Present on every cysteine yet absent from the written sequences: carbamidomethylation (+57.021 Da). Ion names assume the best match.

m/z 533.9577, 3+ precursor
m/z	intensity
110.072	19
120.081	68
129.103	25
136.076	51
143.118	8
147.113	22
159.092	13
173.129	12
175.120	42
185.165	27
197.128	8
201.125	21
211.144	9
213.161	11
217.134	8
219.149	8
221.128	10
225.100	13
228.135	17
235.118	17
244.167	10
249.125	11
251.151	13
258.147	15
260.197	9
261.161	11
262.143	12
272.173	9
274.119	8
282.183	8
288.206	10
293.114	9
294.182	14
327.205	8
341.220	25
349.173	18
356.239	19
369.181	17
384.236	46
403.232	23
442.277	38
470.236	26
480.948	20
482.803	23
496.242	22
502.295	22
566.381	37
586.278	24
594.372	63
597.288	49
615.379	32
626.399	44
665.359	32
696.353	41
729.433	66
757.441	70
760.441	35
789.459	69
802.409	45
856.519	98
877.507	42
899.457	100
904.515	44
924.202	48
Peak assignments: immonium F 120.081; y1-H2O 129.103; immonium Y 136.076; y1 147.113; y2 262.143; y3 349.173; a3 356.239; b3 384.236; y4 496.242; b8++ 502.295; a5 566.381; b5 594.372; y5 597.288; y11++ 665.359; y6 696.353; b6 757.441; b7 904.515
Call: RNIPIYFVTFSDK
Conf.: 0.99
Cleavages seen: 10 of 12 | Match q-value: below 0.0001 | Protein's organism: Toxoplasma gondii | Observed mass: 1598.851 Da

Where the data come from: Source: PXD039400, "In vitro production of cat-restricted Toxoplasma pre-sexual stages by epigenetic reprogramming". Species in the dataset: Homo sapiens and Toxoplasma gondii RH. Experimental condition: strain: RH AP2XII-1 mAID / AP2XI-2 mAID; material: infected human foreskin fibroblast cells; genotype: AP2XII-1 and AP2XI-2 conditional double knockdown (auxin-inducible degron); treatment: indole-3-acetic acid (AP2 depletion); time: 48 h; medium: DMEM with 10% fetal bovine serum. enzyme=trypsin. For these measurements the instrument was Q Exactive HF.